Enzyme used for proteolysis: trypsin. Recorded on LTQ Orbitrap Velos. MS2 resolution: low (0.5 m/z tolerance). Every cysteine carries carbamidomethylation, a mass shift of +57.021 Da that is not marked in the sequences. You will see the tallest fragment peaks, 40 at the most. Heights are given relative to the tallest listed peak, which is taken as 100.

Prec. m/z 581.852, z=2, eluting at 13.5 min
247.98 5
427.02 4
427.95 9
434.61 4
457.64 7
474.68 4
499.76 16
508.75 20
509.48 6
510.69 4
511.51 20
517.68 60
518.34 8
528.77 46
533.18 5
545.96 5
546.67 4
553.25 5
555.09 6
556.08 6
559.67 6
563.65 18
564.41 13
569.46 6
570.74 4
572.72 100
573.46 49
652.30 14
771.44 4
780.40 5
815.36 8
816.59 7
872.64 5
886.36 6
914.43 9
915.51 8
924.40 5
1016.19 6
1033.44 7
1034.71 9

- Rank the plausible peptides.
  RLLKPYTGSK
Posterior probability: 99%

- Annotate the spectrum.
  y5 = 555.09, y6 = 652.30, y7 = 780.40, b4 = 511.51, b6 = 771.44, b7 = 872.64, b9^2 = 508.75, precursor-18^2 = 572.72

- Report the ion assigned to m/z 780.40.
  Identity of m/z 780.40: y7 - the last 7 residues (KPYTGSK), charge 1+.

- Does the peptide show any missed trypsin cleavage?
  Missed sites: 1, after R1.

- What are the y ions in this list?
  y5, y6 and y7.